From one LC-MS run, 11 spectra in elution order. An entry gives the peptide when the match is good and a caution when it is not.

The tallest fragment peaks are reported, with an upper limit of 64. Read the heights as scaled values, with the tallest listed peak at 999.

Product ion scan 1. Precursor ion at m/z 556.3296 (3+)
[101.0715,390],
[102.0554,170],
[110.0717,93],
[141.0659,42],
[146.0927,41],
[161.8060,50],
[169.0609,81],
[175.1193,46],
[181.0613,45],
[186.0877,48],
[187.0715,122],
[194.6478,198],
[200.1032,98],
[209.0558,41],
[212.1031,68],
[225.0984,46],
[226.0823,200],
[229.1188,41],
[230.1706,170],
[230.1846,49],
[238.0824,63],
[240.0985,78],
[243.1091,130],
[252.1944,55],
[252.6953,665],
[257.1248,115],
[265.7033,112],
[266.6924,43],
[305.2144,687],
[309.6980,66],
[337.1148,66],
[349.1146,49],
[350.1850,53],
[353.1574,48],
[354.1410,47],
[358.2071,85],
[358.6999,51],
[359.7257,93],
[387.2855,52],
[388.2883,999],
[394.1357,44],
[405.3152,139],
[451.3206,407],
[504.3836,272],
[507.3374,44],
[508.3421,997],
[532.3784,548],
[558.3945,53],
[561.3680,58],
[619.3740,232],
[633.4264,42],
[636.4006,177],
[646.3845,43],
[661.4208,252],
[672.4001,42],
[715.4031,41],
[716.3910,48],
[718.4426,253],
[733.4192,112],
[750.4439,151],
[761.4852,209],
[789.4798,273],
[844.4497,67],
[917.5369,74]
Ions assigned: 508.3421 (y2), 305.2144 (intact tag), 532.3784 (b2), 451.3206 (y1), 101.0715 (imm Q), 789.4798 (b5), 504.3836 (a2), 718.4426 (b4), 661.4208 (b3), 619.3740 (y3-NH3), 761.4852 (a5), 636.4006 (y3), 102.0554 (imm E), 750.4439 (y4), 405.3152 (a1), 257.1248 (GAQ internal), 733.4192 (y4-NH3), 359.7257 (b4++), 917.5369 (b6), 266.6924 (b2++), 633.4264 (a3)
Candidate peptides:
* K[+304.2071]VEGAQNQGK[+304.2071] | firm
Modified residues: a TMTpro tag on K1 and a TMTpro tag on K10
Formula: C59[13C]14H125N17[15N]4O22

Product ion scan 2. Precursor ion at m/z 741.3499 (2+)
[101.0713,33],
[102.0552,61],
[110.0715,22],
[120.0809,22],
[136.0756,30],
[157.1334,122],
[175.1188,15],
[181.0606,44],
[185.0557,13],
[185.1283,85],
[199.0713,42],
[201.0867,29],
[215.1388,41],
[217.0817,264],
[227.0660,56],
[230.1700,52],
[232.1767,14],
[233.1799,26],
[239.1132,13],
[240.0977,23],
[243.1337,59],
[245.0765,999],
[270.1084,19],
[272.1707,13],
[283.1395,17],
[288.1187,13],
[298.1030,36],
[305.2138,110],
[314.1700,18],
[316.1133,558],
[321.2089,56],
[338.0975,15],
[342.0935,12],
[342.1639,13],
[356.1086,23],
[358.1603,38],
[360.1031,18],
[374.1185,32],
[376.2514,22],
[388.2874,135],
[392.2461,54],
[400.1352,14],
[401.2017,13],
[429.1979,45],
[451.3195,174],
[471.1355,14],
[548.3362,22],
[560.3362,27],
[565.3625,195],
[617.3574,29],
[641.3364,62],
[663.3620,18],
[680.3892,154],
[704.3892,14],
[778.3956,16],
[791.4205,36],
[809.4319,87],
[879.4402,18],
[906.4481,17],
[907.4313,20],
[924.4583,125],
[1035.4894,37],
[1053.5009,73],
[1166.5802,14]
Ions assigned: 245.0765 (b2), 316.1133 (b3), 217.0817 (a2), 565.3625 (y2), 451.3195 (y1), 680.3892 (y3), 924.4583 (y5), 157.1334 (AL-CO internal), 305.2138 (intact tag), 809.4319 (y4), 185.1283 (AL internal), 1053.5009 (y6), 102.0552 (imm E), 243.1337 (LE internal), 227.0660 (b2-H2O), 429.1979 (b4), 215.1388 (LE-CO internal), 358.1603 (LED internal), 1035.4894 (y6-H2O), 791.4205 (y4-H2O), 298.1030 (b3-H2O), 374.1185 (EDE internal), 201.0867 (EA internal), 356.1086 (EDE-H2O internal), 548.3362 (y2-NH3), 907.4313 (y5-NH3), 314.1700 (EAL internal), 663.3620 (y3-NH3), 360.1031 (DED internal), 906.4481 (y5-H2O), 1166.5802 (y7), 288.1187 (a3), 401.2017 (a4), 342.0935 (DED-H2O internal)
Candidate peptides:
* DEALEDEDNK[+304.2071] | firm
Modified residues: a TMTpro tag on K10
Formula: C54[13C]7H97N13[15N]2O27

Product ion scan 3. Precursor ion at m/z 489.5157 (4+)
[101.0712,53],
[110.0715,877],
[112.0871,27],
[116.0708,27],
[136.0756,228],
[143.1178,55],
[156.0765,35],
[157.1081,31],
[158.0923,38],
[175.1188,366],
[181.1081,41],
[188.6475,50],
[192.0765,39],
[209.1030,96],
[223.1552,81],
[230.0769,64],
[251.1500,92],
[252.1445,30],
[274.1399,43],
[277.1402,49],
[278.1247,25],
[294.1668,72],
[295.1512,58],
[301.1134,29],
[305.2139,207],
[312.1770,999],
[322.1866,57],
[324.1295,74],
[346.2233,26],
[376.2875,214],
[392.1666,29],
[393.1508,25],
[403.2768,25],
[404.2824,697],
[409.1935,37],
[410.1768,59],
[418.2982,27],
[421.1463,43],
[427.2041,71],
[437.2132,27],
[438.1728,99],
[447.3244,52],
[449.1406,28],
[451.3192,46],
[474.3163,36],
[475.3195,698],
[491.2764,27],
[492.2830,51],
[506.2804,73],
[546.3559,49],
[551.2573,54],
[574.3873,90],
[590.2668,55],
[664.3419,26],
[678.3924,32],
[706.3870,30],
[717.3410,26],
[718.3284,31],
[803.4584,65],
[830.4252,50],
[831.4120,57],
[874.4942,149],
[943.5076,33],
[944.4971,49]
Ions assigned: 312.1770 (y2), 110.0715 (imm H), 475.3195 (b2), 404.2824 (b1), 175.1188 (y1), 136.0756 (imm Y), 376.2875 (a1), 305.2139 (intact tag), 874.4942 (b6), 438.1728 (NDAH internal), 209.1030 (AH internal), 251.1500 (HL internal), 574.3873 (b3), 223.1552 (HL-CO internal), 324.1295 (DAH internal), 506.2804 (b7++), 294.1668 (y2-H2O), 427.2041 (y3), 803.4584 (b5), 230.0769 (ND internal), 410.1768 (y3-NH3), 295.1512 (y2-NH3), 831.4120 (y6), 322.1866 (AHL internal), 590.2668 (y4), 101.0712 (imm Q), 447.3244 (a2), 944.4971 (y7), 181.1081 (AH-CO internal), 158.0923 (y1-NH3), 409.1935 (y3-H2O), 157.1081 (y1-H2O), 718.3284 (y5), 301.1134 (NDA internal), 112.0871 (imm R-NH3), 437.2132 (DAHL internal)
Candidate peptides:
* [+304.2071]-VAVNDAHLLQYN[+0.9840]HR | firm
Modified residues: a TMTpro tag on the N-terminus and deamidation on N12
Formula: C80[13C]7H136N24[15N]2O25

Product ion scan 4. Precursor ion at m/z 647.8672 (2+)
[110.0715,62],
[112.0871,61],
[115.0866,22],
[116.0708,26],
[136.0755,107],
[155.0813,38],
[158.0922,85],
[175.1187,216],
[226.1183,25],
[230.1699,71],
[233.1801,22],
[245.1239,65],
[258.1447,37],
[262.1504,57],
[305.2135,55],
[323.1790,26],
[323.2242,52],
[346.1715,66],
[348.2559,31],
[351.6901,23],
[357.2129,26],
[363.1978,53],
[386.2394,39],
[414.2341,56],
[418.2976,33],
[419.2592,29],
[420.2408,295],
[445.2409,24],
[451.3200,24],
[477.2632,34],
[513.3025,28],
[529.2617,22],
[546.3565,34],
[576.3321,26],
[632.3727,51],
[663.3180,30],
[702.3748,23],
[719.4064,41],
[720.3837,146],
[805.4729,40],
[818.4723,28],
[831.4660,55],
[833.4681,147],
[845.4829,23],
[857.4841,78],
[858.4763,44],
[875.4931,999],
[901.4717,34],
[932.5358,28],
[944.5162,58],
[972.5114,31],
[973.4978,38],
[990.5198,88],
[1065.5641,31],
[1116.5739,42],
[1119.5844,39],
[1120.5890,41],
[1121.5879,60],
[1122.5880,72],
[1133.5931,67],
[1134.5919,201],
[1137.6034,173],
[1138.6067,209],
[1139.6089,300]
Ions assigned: 875.4931 (y9), 420.2408 (b1), 175.1187 (y1), 833.4681 (b6), 720.3837 (b5), 158.0922 (y1-NH3), 857.4841 (y9-H2O), 346.1715 (y3-NH3), 245.1239 (y2-NH3), 112.0871 (imm R-NH3), 262.1504 (y2), 305.2135 (intact tag), 363.1978 (y3), 632.3727 (y6), 719.4064 (y7), 805.4729 (a6), 258.1447 (SGL internal), 477.2632 (b2), 932.5358 (b7), 818.4723 (y8), 357.2129 (VSGL internal), 576.3321 (b3), 445.2409 (y4-NH3), 702.3748 (b5-H2O), 351.6901 (y7-NH3++)
Candidate peptides:
* [+304.2071]-N[+0.9840]GVSGLVTSR | firm
Modified residues: a TMTpro tag on the N-terminus and deamidation on N1
Formula: C48[13C]7H96N14[15N]2O19

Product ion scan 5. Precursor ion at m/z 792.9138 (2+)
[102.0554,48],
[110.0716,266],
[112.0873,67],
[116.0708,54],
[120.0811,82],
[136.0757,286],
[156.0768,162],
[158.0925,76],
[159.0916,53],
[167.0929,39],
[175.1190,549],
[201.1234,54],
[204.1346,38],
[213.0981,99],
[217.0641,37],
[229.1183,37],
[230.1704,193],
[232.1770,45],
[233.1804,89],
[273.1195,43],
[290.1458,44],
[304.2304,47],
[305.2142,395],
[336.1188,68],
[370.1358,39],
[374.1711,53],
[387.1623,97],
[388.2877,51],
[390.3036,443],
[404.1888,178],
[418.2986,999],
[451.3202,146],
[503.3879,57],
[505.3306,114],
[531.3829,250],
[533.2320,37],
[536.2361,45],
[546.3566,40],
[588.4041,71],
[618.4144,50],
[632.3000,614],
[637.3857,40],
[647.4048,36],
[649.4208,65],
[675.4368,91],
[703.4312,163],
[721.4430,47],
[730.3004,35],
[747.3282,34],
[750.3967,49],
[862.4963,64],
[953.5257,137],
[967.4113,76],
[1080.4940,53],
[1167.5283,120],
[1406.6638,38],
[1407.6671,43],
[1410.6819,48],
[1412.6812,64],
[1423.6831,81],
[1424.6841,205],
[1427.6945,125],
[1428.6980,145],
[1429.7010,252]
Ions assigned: 418.2986 (b1), 632.3000 (y5), 175.1190 (y1), 390.3036 (a1), 305.2142 (intact tag), 136.0757 (imm Y), 404.1888 (y3), 953.5257 (b6), 1167.5283 (y10), 505.3306 (b2), 387.1623 (y3-NH3), 675.4368 (b4), 158.0925 (y1-NH3), 967.4113 (y8), 336.1188 (GYD internal), 112.0873 (imm R-NH3), 201.1234 (SL internal), 374.1711 (y6++), 1080.4940 (y9), 618.4144 (b3), 102.0554 (imm E), 290.1458 (y2), 273.1195 (y2-NH3), 533.2320 (y4), 229.1183 (VE internal), 730.3004 (y6-NH3), 747.3282 (y6)
Candidate peptides:
* [+304.2071]-ISLGYDVENDR | firm
Modified residues: a TMTpro tag on the N-terminus
Formula: C62[13C]7H110N16[15N]2O24
Specificity: one end was not made by the enzyme

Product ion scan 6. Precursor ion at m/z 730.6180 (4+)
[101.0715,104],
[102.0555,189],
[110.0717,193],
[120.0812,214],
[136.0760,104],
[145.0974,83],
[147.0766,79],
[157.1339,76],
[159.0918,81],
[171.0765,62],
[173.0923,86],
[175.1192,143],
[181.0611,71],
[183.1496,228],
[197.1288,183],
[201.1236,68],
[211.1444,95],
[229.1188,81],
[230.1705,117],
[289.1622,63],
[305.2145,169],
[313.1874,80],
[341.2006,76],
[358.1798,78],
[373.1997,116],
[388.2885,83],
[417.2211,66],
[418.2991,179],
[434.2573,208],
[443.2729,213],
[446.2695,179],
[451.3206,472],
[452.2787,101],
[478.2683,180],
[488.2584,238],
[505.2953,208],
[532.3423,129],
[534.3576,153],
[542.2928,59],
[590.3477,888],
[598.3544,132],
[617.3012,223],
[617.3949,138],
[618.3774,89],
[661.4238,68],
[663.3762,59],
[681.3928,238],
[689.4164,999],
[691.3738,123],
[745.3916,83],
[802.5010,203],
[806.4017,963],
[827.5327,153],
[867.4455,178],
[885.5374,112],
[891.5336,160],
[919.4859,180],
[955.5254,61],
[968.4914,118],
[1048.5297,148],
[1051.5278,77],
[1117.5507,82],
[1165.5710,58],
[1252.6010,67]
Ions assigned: 689.4164 (b4), 590.3477 (b3), 488.2584 (y4), 617.3012 (y5), 802.5010 (b5), 110.0717 (imm H), 102.0555 (imm E), 418.2991 (b1), 867.4455 (y7), 305.2145 (intact tag), 175.1192 (y1), 968.4914 (y8), 885.5374 (b6-H2O), 101.0715 (imm Q), 1051.5278 (y9-CH4SO), 661.4238 (a4), 1252.6010 (y11-CH4SO), 417.2211 (y3), 289.1622 (y2), 1165.5710 (y10-CH4SO)
Candidate peptides:
* [+304.2071]-IGDVITAIDGENTSNM[+15.9949]THLEAQNR | good
Modified residues: a TMTpro tag on the N-terminus and oxidation on M16
Formula: C114[13C]7H200N34[15N]2O45S
Specificity: one end was not made by the enzyme

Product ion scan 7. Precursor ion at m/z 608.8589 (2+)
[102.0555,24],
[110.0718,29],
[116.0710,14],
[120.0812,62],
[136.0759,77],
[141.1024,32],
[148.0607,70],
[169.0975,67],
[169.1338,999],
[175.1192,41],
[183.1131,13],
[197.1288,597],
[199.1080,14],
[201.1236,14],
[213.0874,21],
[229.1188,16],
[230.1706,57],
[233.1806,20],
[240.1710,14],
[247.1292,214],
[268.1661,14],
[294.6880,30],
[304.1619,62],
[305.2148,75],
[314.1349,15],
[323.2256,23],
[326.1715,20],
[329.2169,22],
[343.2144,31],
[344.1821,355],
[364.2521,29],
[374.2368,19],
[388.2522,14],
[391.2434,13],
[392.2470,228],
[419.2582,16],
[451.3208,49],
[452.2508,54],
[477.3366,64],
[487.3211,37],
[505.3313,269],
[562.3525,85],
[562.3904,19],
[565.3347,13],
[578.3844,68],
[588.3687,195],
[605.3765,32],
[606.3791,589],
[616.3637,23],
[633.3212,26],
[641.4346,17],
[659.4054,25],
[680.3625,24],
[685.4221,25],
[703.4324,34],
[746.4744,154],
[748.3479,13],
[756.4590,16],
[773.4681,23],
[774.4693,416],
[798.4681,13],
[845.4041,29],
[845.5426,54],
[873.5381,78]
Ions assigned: 169.1338 (VP-CO internal), 197.1288 (VP internal), 606.3791 (b3), 774.4693 (b5), 344.1821 (y3), 505.3313 (b2), 392.2470 (b1), 247.1292 (y2), 588.3687 (b3-H2O), 746.4744 (a5), 873.5381 (b6), 305.2148 (intact tag), 148.0607 (y1), 578.3844 (a3), 169.0975 (PA internal), 477.3366 (a2), 845.5426 (a6), 487.3211 (b2-H2O), 703.4324 (b4), 141.1024 (PA-CO internal), 364.2521 (a1), 685.4221 (b4-H2O), 102.0555 (imm E), 326.1715 (y3-H2O), 756.4590 (b5-H2O), 229.1188 (y2-H2O), 199.1080 (TP internal), 268.1661 (PAV internal)
Candidate peptides:
* [+304.2071]-SLTPAVPVE | firm
Modified residues: a TMTpro tag on the N-terminus
Formula: C49[13C]7H94N10[15N]2O17
Specificity: one end was not made by the enzyme

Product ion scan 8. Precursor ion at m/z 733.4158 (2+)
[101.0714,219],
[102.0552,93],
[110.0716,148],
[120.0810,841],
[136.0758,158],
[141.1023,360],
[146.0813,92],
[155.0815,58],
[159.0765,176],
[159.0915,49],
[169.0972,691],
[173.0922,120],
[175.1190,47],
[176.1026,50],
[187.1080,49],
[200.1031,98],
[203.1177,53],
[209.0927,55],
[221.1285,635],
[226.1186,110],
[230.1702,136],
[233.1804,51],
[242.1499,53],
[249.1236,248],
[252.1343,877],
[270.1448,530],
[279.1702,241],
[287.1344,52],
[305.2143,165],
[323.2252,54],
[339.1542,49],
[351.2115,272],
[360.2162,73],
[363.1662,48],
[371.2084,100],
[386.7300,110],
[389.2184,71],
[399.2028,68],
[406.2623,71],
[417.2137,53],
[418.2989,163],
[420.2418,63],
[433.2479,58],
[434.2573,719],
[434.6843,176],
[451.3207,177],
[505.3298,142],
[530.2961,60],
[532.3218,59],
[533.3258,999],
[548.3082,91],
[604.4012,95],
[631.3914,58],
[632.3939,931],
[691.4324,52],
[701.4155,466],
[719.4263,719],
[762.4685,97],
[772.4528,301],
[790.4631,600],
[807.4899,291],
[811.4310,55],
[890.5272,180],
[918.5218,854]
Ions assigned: 533.3258 (b2), 632.3939 (b3), 252.1343 (PAT-H2O internal), 918.5218 (b6), 120.0810 (imm F), 719.4263 (b4), 434.2573 (b1), 169.0972 (PA internal), 221.1285 (TF-CO internal), 790.4631 (b5), 270.1448 (PAT internal), 701.4155 (b4-H2O), 141.1023 (PA-CO internal), 772.4528 (b5-H2O), 249.1236 (TF internal), 279.1702 (y2), 101.0714 (imm Q), 890.5272 (a6), 159.0765 (SA internal), 305.2143 (intact tag), 505.3298 (a2), 173.0922 (AT internal), 226.1186 (QP internal), 200.1031 (AQ internal), 762.4685 (a5), 604.4012 (a3), 102.0552 (imm E), 548.3082 (y5), 406.2623 (a1), 530.2961 (y5-H2O), 155.0815 (AT-H2O internal), 433.2479 (y4-H2O), 417.2137 (PATF internal), 691.4324 (a4), 287.1344 (SAQ internal), 187.1080 (VS internal)
Candidate peptides:
* [+304.2071]-EVVSAQPATFL | firm
Modified residues: a TMTpro tag on the N-terminus
Formula: C61[13C]7H109N13[15N]2O20
Specificity: one end was not made by the enzyme

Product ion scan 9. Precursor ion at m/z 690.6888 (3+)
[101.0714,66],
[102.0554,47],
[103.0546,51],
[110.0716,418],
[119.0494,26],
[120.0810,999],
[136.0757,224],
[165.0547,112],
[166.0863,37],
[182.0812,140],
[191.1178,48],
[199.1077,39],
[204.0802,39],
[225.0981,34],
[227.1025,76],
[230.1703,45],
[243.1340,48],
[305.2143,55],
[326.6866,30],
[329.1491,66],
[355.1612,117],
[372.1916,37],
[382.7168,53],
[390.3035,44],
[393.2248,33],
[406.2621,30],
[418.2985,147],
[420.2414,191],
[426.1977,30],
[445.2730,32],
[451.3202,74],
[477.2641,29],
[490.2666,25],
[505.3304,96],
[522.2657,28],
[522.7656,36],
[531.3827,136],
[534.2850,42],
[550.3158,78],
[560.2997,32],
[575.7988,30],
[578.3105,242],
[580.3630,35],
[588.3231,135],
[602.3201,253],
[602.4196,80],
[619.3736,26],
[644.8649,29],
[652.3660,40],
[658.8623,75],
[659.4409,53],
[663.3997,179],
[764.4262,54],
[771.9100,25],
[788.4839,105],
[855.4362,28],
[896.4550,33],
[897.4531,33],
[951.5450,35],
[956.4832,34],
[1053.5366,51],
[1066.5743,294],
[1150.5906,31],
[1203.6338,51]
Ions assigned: no ion series assigned
Candidate peptides: no reliable match

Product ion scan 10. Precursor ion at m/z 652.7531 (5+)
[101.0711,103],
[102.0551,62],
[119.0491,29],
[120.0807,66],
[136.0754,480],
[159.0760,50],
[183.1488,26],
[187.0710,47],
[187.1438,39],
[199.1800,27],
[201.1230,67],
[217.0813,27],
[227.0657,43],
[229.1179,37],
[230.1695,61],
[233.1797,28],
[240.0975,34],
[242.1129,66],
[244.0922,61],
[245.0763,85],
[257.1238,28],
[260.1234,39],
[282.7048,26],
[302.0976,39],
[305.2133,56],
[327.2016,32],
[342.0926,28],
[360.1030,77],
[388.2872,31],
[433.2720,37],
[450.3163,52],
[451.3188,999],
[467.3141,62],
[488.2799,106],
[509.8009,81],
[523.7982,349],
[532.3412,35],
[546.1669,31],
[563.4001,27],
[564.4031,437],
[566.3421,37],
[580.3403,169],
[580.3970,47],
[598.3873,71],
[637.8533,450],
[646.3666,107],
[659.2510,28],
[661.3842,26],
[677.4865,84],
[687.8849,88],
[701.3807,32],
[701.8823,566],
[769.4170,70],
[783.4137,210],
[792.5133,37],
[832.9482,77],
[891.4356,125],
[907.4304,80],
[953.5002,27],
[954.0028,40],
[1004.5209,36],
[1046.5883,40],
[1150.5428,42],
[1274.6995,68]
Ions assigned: 451.3188 (y1), 701.8823 (b10++), 136.0754 (imm Y), 637.8533 (b9++), 564.4031 (y2), 523.7982 (b7++), 783.4137 (b11++), 580.3403 (b8++), 488.2799 (b6++), 101.0711 (imm Q), 245.0763 (ED internal), 677.4865 (y3), 832.9482 (b12++), 360.1030 (DED internal), 1274.6995 (b9), 201.1230 (IS internal), 242.1129 (TGT-H2O internal), 102.0551 (imm E), 244.0922 (DQ internal), 305.2133 (intact tag), 159.0760 (TG internal), 187.0710 (GE internal), 227.0657 (ED-H2O internal), 954.0028 (b15-H2O++ isotope), 1046.5883 (b7), 260.1234 (TGT internal), 302.0976 (GED internal), 229.1179 (ID internal), 792.5133 (y4), 342.0926 (DED-H2O internal), 217.0813 (ED-CO internal), 953.5002 (b15-H2O++), 282.7048 (y2++)
Candidate peptides:
* [+304.2071]-RAEISNAIDQYVTGTIGEDEDLIK[+304.2071] isolated at M+1 | firm
Modified residues: a TMTpro tag on the N-terminus and a TMTpro tag on K24
Formula: C129[13C]14H234N32[15N]4O49

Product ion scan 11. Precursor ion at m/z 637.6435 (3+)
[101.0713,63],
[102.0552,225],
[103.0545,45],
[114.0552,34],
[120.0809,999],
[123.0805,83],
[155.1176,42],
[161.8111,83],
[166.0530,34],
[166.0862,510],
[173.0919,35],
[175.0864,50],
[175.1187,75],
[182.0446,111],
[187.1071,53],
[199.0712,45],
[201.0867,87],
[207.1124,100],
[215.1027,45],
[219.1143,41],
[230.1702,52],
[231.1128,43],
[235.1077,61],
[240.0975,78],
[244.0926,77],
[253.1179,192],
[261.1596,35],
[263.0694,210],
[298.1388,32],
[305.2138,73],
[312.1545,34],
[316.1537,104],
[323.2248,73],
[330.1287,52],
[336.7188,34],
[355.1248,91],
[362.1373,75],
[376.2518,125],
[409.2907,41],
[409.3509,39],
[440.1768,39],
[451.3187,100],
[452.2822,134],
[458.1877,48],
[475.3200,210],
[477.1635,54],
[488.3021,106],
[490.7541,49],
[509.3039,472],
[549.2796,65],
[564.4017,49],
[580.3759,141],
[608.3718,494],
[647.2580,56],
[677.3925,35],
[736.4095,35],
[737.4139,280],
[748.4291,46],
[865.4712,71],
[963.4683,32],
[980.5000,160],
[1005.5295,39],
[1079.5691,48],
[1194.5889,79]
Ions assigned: 120.0809 (imm F), 166.0862 (y1), 608.3718 (b3), 509.3039 (b2), 737.4139 (b4), 102.0552 (imm E), 263.0694 (DM[+15.9949] internal), 253.1179 (y2), 980.5000 (b6), 580.3759 (a3), 452.2822 (b1), 1194.5889 (b8), 244.0926 (QD internal), 362.1373 (VDM[+15.9949] internal), 305.2138 (intact tag), 865.4712 (b5), 101.0713 (imm Q), 235.1077 (y2-H2O), 477.1635 (DVDM[+15.9949] internal), 187.1071 (DV-CO internal), 330.1287 (DVD internal), 1079.5691 (b7), 458.1877 (QDVD internal), 215.1027 (DV internal), 219.1143 (FA internal), 963.4683 (b6-NH3)
Candidate peptides:
* [+304.2071]-FGVEQDVDM[+15.9949]VFASF | firm
Modified residues: a TMTpro tag on the N-terminus and oxidation on M9
Formula: C81[13C]7H128N16[15N]2O27S
Specificity: one end was not made by the enzyme

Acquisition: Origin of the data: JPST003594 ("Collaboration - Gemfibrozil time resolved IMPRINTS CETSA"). Organism: Homo sapiens. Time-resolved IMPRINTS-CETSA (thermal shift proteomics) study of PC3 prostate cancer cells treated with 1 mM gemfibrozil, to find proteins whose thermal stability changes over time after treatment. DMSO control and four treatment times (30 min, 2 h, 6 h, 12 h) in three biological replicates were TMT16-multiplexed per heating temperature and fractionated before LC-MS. Experimental condition: strain: PC3; fraction: 7. The protease used was trypsin. Instrument: Q Exactive, HCD.